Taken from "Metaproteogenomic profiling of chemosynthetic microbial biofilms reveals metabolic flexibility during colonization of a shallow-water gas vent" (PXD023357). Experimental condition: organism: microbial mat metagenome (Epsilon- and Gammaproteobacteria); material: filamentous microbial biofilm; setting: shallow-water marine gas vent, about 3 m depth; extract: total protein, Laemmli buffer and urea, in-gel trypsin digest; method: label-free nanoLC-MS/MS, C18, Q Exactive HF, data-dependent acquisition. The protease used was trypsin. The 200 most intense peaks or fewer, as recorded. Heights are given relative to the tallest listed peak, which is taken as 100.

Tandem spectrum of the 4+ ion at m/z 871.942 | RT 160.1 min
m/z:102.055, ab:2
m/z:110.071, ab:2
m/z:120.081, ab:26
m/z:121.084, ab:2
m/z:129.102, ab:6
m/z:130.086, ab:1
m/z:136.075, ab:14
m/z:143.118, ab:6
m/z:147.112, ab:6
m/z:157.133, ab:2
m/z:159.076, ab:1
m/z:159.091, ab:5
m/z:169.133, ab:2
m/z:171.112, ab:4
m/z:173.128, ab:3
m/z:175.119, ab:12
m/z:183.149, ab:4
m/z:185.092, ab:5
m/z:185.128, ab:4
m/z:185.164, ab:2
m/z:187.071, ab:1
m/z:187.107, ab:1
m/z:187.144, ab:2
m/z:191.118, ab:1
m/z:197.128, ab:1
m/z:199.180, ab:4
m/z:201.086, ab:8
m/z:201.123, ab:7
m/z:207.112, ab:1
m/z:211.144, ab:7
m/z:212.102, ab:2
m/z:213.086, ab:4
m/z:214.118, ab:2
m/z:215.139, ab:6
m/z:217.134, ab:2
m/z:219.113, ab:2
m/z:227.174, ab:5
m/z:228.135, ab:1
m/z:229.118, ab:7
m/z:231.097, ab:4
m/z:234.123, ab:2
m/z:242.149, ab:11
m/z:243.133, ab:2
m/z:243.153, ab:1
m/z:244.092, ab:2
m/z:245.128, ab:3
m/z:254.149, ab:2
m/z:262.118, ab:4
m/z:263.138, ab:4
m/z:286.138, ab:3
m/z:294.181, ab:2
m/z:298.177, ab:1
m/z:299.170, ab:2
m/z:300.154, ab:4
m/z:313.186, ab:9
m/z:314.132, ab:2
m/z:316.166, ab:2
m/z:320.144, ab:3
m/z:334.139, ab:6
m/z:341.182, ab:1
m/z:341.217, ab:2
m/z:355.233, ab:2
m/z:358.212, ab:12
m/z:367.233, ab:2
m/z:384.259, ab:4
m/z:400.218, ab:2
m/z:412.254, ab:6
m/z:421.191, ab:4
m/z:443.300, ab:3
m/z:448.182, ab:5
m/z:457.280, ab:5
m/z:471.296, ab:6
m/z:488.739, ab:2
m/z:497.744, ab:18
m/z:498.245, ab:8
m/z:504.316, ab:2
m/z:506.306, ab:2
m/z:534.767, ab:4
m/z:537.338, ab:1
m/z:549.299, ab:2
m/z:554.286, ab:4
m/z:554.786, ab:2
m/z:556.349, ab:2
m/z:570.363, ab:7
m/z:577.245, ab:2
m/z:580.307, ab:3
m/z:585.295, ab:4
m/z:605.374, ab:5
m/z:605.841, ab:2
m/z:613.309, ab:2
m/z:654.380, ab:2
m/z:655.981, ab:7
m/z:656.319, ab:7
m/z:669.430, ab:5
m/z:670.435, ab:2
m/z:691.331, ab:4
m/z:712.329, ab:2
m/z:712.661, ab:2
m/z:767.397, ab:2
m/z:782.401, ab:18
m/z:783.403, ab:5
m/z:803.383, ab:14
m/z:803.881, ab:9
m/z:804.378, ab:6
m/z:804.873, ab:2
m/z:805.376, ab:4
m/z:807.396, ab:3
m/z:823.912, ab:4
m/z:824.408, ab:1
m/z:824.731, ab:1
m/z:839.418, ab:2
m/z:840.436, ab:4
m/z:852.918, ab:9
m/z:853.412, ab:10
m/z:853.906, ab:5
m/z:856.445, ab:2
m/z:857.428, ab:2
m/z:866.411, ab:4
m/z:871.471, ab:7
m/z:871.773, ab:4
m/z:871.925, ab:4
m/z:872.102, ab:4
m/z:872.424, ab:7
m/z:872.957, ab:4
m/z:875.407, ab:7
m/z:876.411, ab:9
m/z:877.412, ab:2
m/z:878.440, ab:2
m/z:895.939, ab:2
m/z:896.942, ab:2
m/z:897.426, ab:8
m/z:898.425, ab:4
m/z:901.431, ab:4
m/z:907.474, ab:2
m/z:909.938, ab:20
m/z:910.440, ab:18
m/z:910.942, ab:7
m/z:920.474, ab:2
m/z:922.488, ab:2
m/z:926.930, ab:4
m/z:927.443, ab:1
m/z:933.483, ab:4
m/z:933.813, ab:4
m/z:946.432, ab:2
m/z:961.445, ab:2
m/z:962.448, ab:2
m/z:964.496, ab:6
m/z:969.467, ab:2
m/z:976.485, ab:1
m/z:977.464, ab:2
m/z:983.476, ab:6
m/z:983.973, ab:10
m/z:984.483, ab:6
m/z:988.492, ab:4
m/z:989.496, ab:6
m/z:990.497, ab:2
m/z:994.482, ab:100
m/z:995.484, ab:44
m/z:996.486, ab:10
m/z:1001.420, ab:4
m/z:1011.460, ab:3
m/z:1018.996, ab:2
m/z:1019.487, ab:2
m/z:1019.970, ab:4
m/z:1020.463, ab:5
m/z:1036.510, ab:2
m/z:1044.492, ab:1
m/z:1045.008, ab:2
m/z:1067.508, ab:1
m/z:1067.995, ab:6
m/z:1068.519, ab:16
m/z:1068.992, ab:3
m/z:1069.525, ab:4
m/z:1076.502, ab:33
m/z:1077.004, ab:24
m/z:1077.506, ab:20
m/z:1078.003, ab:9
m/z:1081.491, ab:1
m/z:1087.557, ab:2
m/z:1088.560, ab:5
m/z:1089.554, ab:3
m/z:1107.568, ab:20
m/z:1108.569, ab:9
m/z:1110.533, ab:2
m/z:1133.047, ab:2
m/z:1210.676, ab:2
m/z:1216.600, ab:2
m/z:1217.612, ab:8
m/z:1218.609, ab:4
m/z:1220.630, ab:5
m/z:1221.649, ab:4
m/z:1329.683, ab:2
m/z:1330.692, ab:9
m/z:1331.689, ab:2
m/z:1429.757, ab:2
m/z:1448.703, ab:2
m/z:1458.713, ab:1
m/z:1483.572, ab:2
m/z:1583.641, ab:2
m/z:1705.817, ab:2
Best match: IPFIVVSDAYHSEMVNFSDLIIPDTTYLER
Confidence: 90%
Elemental formula: C160H242N36O49S
Cleavages seen: 17 of 29
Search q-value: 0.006
Observed mass: 3483.739 Da
Annotation: 994.482 y8, 995.484 y8 iso1, 1076.502 b19 2+, 120.081 F immonium, 1077.004 b19 2+ iso1, 1077.506 b19 2+ iso2, 1107.568 y9, 497.744 y8 2+, 782.401 y6, 136.075 Y immonium, 175.119 y1, 358.212 b3, 996.486 y8 iso2, 1108.569 y9 iso1, 1078.003 b19 2+ iso3, 897.426 y7, 498.245 y8 2+ iso1, 201.123 int DL-CO, 570.363 b5, 211.144 b2, 229.118 int DL, 215.139 int LE-CO, 471.296 b4, 1067.995 b19-NH3 2+, 783.403 y6 iso1, 457.280 int PFIV, 669.430 b6, 185.092 int PD-CO, 227.174 int LI, 213.086 int PD, 183.149 a2, 199.180 int LI-CO, 554.286 y9 2+, 262.118 int NF, 691.331 int PDTTYL, 898.425 y7 iso1, 443.300 a4, 245.128 int PF, 580.307 y4, 214.118 int VN, 110.071 H immonium, 1018.996 b18 2+, 488.739 y8-H2O 2+, 400.218 y3-NH3, 554.786 y9 2+ iso1, 243.133 int LE, 1329.683 b12, 234.123 int NF-CO, 121.084 F immonium iso1, 1133.047 b20 2+, 977.464 y8-NH3, 670.435 b6 iso1, 314.132 int PDT, 556.349 int PFIVV, 217.134 int PF-CO, 102.055 E immonium, 1067.508 b19-H2O 2+, 187.071 int DA, 1458.713 b13, 341.182 y5 2+, 187.107 int VS, 159.076 int DA-CO